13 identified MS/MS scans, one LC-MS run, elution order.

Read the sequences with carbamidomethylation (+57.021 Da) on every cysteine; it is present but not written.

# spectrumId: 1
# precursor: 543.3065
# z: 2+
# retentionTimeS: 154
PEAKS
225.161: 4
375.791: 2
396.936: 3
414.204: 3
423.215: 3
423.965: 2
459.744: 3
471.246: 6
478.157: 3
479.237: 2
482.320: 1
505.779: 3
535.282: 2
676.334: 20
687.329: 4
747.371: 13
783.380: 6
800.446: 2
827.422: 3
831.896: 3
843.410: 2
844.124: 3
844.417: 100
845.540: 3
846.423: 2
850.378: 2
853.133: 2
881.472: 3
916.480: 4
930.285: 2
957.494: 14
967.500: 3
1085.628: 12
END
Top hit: KLPASQQASR
Assignment confidence: 0.90
Backbone bonds with an ion: 4 of 9
Identified fragments: b2-NH3 (225.161), y8-NH3^2 (414.204), y6 (676.334), y7 (747.371), y8 (844.417), y9 (957.494)

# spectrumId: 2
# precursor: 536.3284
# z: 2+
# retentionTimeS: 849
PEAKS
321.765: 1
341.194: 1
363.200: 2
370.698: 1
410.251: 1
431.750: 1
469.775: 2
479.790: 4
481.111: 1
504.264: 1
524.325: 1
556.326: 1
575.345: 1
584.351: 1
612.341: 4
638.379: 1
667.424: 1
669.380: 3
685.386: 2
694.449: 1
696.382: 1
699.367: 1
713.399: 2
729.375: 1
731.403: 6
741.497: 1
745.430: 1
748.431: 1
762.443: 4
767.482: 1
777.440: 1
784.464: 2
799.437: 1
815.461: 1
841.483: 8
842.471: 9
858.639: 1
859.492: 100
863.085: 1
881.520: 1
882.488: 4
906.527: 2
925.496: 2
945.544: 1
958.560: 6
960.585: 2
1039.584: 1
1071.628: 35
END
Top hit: IVPSRITGTK
Assignment confidence: 0.90
Backbone bonds with an ion: 4 of 9
Identified fragments: PSR internal (341.194), y9^2 (479.790), PSRITG internal (612.341), y7-NH3 (745.430), y7 (762.443), b7 (767.482), y8-H2O (841.483), y8-NH3 (842.471), y8 (859.492), y9 (958.560)

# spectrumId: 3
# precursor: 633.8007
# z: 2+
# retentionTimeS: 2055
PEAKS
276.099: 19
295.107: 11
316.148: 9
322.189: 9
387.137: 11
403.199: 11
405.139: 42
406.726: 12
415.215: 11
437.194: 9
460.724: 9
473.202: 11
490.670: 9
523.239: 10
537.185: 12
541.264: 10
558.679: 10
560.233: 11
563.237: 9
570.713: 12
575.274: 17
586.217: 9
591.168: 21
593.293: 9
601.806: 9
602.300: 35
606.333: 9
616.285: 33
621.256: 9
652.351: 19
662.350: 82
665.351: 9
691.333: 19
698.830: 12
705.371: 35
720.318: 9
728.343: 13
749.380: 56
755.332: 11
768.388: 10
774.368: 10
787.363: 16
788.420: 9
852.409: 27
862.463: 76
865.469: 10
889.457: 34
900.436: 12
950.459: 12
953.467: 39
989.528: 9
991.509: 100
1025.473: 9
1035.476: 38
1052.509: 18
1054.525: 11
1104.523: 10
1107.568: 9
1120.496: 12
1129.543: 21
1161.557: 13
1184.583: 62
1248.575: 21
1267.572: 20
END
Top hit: M(ox)QELSPAFEAK
Assignment confidence: 0.99
Backbone bonds with an ion: 5 of 10
Identified fragments: b2 (276.099), b3-H2O (387.137), SPAF internal (403.199), b3 (405.139), precursor-CH4SO^2 (601.806), y6 (662.350), y7 (749.380), b7-H2O (755.332), y8 (862.463), y9 (991.509), b10 (1120.496)

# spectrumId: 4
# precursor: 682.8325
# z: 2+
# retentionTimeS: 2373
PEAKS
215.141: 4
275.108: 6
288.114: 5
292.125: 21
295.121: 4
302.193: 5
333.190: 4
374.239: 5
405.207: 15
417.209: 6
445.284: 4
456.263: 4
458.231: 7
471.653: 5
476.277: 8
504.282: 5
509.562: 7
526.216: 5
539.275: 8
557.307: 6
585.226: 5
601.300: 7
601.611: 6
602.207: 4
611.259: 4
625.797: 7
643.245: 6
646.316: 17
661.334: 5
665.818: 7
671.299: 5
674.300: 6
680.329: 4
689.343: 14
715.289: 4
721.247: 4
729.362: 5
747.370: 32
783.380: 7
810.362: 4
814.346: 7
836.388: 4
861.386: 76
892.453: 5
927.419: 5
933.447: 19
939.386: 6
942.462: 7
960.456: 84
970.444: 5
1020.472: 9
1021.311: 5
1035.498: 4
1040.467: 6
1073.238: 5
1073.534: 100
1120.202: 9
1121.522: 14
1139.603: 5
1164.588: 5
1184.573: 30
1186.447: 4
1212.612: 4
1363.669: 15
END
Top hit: YQIVGDDEANIK
Assignment confidence: 0.99
Backbone bonds with an ion: 7 of 11
Identified fragments: b2-NH3 (275.108), b2 (292.125), y3 (374.239), b3 (405.207), y4 (445.284), b4 (504.282), y11^2 (601.300), y6 (689.343), y8 (861.386), y9-H2O (942.462), y9 (960.456), y10 (1073.534), y11-NH3 (1184.573)

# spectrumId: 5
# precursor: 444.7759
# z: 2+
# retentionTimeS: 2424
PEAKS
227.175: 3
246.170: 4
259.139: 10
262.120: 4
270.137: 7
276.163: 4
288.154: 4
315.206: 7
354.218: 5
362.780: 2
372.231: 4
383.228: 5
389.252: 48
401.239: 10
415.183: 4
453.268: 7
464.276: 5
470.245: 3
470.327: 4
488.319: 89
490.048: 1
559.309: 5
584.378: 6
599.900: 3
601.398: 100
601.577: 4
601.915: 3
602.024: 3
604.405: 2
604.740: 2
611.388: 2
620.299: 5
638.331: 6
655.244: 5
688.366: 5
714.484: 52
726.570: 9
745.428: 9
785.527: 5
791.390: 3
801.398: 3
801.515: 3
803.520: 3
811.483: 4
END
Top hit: SSILVITR
Assignment confidence: 0.99
Backbone bonds with an ion: 6 of 7
Identified fragments: IL internal (227.175), y2-NH3 (259.139), y2 (276.163), b3 (288.154), y3-NH3 (372.231), b4-H2O (383.228), y3 (389.252), b4 (401.239), y4 (488.319), y5-NH3 (584.378), y5 (601.398), y6 (714.484), y7 (801.515)

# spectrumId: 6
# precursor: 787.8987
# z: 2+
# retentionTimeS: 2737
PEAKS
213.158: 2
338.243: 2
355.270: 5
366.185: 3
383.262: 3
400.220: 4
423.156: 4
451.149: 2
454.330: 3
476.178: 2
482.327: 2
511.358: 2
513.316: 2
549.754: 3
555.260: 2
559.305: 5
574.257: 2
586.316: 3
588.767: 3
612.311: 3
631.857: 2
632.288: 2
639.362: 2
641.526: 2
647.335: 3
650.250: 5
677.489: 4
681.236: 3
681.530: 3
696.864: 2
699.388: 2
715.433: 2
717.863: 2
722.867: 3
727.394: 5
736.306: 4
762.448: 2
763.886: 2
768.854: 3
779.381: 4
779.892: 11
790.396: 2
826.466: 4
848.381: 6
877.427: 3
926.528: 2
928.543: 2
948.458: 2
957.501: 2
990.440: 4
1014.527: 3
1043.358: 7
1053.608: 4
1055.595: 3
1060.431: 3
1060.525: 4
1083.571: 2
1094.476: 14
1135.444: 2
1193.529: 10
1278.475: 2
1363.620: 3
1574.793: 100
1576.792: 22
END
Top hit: (pyro)-QSDHAQVVVDIQPR
Assignment confidence: 0.90
Backbone bonds with an ion: 7 of 13
Identified fragments: y3 (400.220), a4 (423.156), b4 (451.149), y4 (513.316), b6 (650.250), y6 (727.394), precursor-NH3^2 (779.381), y7 (826.466), b8 (848.381), y9 (1053.608)

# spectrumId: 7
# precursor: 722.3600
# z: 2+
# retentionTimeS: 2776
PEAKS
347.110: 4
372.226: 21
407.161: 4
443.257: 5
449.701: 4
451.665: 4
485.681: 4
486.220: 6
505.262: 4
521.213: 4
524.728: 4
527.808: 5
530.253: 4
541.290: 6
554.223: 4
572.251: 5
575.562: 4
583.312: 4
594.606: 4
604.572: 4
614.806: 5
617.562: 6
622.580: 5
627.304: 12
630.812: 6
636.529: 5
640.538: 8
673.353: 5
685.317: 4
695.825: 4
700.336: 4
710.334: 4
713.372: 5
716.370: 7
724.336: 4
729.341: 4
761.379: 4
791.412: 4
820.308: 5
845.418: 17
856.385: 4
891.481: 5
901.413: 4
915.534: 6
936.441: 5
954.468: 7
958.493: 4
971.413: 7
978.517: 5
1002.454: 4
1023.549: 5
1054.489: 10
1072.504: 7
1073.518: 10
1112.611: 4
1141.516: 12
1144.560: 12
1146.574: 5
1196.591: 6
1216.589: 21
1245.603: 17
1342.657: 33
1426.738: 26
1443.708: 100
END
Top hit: TPTADLECLAPQK
Assignment confidence: 0.99
Backbone bonds with an ion: 9 of 12
Identified fragments: y3 (372.226), y4 (443.257), b5 (486.220), b7-H2O (710.334), y6 (716.370), y7 (845.418), y8 (958.493), b10-H2O (1054.489), b10 (1072.504), y9 (1073.518), y10 (1144.560), y11 (1245.603), y12 (1342.657), precursor (1443.708)

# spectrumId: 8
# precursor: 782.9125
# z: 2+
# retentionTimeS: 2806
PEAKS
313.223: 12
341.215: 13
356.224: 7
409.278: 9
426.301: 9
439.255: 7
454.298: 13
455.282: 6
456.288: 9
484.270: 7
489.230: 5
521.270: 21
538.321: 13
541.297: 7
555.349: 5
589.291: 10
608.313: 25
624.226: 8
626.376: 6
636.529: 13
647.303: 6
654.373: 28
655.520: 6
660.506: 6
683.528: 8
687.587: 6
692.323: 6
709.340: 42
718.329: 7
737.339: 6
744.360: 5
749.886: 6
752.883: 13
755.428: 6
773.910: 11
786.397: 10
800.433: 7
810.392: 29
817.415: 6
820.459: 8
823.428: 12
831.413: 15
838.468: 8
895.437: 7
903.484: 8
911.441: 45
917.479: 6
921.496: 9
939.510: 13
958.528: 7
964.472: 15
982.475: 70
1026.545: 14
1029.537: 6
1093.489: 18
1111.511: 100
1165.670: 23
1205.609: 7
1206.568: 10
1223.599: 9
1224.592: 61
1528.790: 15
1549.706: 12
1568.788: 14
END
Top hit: GAVLLEATTTSPNYK
Assignment confidence: 0.99
Backbone bonds with an ion: 8 of 14
Identified fragments: a4 (313.223), b4 (341.215), a5 (426.301), b5 (454.298), VLLE internal (455.282), y4 (521.270), y5 (608.313), b7 (654.373), y6-NH3 (692.323), y6 (709.340), b8 (755.428), precursor-H2O^2 (773.910), y7 (810.392), b9-H2O (838.468), y8 (911.441), b10-H2O (939.510), y9-H2O (964.472), y9 (982.475), b11-H2O (1026.545), y10-H2O (1093.489), y10 (1111.511), y11-H2O (1206.568), y11 (1224.592)

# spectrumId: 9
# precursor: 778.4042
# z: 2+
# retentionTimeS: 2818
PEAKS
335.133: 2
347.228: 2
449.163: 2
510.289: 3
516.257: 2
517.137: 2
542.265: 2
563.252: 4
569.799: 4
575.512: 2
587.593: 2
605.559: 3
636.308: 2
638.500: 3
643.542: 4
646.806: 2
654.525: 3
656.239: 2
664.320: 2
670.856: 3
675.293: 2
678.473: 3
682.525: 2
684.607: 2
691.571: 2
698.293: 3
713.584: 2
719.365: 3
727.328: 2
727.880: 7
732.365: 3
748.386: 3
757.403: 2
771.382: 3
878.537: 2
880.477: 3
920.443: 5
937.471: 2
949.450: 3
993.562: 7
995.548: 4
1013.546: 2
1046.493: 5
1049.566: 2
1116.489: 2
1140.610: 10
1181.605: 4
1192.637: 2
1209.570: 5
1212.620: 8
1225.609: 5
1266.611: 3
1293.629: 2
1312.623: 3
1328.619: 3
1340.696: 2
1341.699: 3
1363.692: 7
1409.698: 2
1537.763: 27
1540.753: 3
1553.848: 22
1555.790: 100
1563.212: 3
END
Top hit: TNEAFIDRVYTVK
Assignment confidence: 0.90
Backbone bonds with an ion: 8 of 12
Identified fragments: y3 (347.228), y4 (510.289), b5 (563.252), b11-H2O^2 (646.806), y11^2 (670.856), y12-NH3^2 (719.365), y12^2 (727.880), y7 (880.477), y8 (993.562), y9 (1140.610), b10 (1209.570), b11-NH3 (1293.629), y11 (1340.696), y11 M+1 (1341.699), b12 (1409.698), precursor (1555.790)

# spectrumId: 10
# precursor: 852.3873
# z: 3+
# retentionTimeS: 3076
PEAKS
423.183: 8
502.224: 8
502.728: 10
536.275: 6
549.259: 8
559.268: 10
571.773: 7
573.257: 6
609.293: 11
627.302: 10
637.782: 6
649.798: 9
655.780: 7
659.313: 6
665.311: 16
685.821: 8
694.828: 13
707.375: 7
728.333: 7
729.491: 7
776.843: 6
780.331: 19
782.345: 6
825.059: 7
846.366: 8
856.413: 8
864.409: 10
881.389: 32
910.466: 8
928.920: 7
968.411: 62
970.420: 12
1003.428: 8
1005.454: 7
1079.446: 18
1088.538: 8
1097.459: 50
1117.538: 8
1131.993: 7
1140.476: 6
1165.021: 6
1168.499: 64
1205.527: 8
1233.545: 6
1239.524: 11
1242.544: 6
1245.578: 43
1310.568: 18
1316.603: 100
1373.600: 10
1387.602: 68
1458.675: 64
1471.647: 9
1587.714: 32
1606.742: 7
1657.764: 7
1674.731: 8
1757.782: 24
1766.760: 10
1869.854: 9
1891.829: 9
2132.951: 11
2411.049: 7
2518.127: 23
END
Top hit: AEELREQM(ox)IEAAAESTDELM(ox)EK
Assignment confidence: 0.99
Backbone bonds with an ion: 14 of 21
Identified fragments: y3 (423.183), b8^2 (502.224), y4 (536.275), b11-H2O^2 (649.798), y12^2 (655.780), y5 (665.311), b12-NH3^2 (685.821), y14^2 (776.843), y6 (780.331), precursor-H2O^3 (846.366), b7 (856.413), y7 (881.389), y8 (968.411), y17-NH3^2 (970.420), b8 (1003.428), y9-H2O (1079.446), y9 (1097.459), b20-NH3^2 (1131.993), b20^2 (1140.476), y10 (1168.499), y21-H2O^2 (1233.545), y11 (1239.524), y21^2 (1242.544), b10 (1245.578), y12 (1310.568), b11 (1316.603), b13 (1458.675), b14 (1587.714), b15 (1674.731), b16-H2O (1757.782), b19 (2132.951)

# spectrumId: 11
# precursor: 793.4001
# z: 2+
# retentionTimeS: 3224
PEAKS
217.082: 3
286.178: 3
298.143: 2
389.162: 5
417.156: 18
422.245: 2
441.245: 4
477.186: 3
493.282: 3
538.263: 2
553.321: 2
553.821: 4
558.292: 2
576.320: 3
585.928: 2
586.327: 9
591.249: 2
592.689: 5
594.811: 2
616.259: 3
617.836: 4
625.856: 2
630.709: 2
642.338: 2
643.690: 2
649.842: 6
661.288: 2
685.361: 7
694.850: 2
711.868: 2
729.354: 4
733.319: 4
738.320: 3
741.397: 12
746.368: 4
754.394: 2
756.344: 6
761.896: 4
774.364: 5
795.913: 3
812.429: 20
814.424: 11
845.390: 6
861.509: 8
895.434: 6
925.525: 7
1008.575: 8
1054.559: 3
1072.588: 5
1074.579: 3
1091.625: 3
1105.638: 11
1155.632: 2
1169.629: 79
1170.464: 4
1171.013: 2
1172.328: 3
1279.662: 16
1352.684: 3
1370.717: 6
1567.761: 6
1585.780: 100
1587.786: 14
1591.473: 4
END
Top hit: TDAEPFIATFAM(ox)KK
Assignment confidence: 0.99
Backbone bonds with an ion: 9 of 13
Identified fragments: b2 (217.082), IAT internal (286.178), b4 (417.156), y3 (422.245), y4 (493.282), y10-H2O^2 (576.320), y11^2 (649.842), b6 (661.288), y12^2 (685.361), y6 (741.397), a7 (746.368), b7-H2O (756.344), b7 (774.364), y7 (812.429), b8 (845.390), y8 (925.525), y9-H2O (1054.559), y9 (1072.588), y10-CH4SO (1105.638), y10 (1169.629), y12-NH3 (1352.684)

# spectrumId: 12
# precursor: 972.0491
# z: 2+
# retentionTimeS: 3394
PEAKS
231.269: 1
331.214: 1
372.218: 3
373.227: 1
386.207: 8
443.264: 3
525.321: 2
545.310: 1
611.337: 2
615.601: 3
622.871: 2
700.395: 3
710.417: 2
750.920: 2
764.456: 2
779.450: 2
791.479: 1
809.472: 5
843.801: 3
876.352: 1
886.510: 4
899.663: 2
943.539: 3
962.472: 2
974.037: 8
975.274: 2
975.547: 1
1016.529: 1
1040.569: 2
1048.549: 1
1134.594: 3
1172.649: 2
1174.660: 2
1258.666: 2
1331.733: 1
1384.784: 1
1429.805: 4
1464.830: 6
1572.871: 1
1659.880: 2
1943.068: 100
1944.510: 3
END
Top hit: ANVTKPVVSYIAGVTAPAGK
Assignment confidence: 0.90
Backbone bonds with an ion: 9 of 19
Identified fragments: y4 (372.218), b4 (386.207), y5 (443.264), b6 (611.337), y8 (700.395), b7 (710.417), b15^2 (750.920), y16^2 (779.450), b8-H2O (791.479), b8 (809.472), y12 (1134.594), b11 (1172.649), y15 (1429.805)

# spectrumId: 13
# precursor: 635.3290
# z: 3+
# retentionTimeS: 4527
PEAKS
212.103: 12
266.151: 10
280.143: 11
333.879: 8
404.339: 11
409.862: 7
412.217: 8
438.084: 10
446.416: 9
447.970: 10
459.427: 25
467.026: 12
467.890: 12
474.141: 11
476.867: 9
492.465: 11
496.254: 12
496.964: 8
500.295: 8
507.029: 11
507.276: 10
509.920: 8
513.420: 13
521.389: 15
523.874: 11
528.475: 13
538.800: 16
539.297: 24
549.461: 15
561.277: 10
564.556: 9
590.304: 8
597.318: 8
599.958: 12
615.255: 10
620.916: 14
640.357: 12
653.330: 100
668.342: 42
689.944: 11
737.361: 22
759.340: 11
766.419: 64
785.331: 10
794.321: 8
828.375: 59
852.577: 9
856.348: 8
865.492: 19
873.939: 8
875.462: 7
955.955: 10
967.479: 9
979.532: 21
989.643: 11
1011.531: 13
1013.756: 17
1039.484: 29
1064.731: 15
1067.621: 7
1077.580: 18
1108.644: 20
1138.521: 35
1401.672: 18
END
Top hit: AHALGAFCPNVLFPYAR
Assignment confidence: 0.90
Backbone bonds with an ion: 7 of 16
Identified fragments: b3 (280.143), y9^2 (538.800), a7 (640.357), y5 (653.330), b7 (668.342), y6 (766.419), b8 (828.375), y7 (865.492), y8 (979.532), b10 (1039.484)

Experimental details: The proteins underwent trypsin digestion. MS/MS acquired on timsTOF Pro.